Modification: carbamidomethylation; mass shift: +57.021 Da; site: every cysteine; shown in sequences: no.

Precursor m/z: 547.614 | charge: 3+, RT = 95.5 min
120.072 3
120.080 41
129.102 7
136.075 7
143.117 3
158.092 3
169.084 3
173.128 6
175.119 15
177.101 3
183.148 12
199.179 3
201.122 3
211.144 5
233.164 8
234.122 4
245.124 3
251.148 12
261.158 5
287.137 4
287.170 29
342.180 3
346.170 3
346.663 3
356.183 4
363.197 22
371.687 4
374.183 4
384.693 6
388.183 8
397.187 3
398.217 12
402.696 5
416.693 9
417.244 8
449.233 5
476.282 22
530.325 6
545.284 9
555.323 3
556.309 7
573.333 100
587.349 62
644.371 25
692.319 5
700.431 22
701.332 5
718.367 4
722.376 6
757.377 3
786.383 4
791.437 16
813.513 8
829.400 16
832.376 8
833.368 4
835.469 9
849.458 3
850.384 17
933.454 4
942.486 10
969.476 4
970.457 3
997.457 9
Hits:
* LHFFM[Oxidation]TGFAPLTSR (99%)
Share of listed intensity explained: 60%
Bond coverage: 11 of 13
Order taken from the database: L1-H2, T12-S13
Fragment assignments:
mz,ion
175.119,y1 +R
363.197,y3 +TS
476.282,y4 +L
573.333,y5 +P
287.170,y5^2+
644.371,y6 +A
791.437,y7 +F
251.148,b2 +LH
398.217,b3 +F
545.284,b4 +F
692.319,b5 +M[Oxidation]
346.663,b5^2+
397.187,b6^2+ +T
850.384,b7 +G
997.457,b8 +F
158.092,y1-17
245.124,y2-17
346.170,y3-17
555.323,y5-18
556.309,y5-17
388.183,b6-18^2+
832.376,b7-18
416.693,b7-18^2+
933.454,b8-64
183.148,int PL-28
211.144,int PL
120.080,imm(F)

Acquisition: Sample details: organism: bacterioplankton community (unclassified bacteria); material: seawater, 0.2-3 µm filter fraction (free-living bacteria); setting: coastal North Sea, 1 m depth, spring phytoplankton bloom; time: sampling day 7; time of day: 9 pm (late); fraction: gel slice 19. Protease: trypsin. Peptides were fragmented with HCD and the spectra were recorded on Q Exactive.